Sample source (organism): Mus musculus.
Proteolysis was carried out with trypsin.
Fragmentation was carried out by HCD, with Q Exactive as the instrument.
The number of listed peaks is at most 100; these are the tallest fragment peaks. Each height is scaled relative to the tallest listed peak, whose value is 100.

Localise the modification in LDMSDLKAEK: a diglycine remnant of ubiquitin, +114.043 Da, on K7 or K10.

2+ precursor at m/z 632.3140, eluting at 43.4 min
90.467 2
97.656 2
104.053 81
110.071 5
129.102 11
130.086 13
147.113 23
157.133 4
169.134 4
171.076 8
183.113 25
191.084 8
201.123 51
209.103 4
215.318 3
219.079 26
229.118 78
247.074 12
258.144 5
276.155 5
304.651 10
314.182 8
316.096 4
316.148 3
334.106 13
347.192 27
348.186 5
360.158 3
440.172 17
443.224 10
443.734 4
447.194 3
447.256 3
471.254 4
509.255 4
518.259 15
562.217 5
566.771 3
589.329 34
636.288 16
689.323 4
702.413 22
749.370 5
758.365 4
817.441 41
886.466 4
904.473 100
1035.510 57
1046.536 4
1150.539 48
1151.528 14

K7, not K10, is consistent with y1 at 147.113, y2 at 276.155 and y3 at 347.192. Localized to K7: LDMSDLK[+114.0429]AEK.

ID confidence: secure, 99%
Ion assignments: 904.473 (y7), 104.053 (Imm-M), 229.118 (b2), 1035.510 (y8), 201.123 (a2), 1150.539 (y9), 817.441 (y6), 589.329 (y4), 347.192 (y3), 219.079 (internal MS), 147.113 (y1), 702.413 (y5), 518.259 (y8++), 130.086 (y1-NH3), 334.106 (internal DMS), 247.074 (internal DM), 129.102 (y1-H2O), 443.224 (internal K[+114.0429]AE), 314.182 (internal K[+114.0429]A), 191.084 (internal MS-CO), 562.217 (b5), 258.144 (y2-H2O), 276.155 (y2), 316.096 (internal DMS-H2O), 471.254 (internal DLK[+114.0429]), 886.466 (y7-H2O), 509.255 (y8-H2O++), 443.734 (y7-H2O++), 447.194 (b4), 566.771 (y9-H2O++), 316.148 (internal SDL), 360.158 (b3)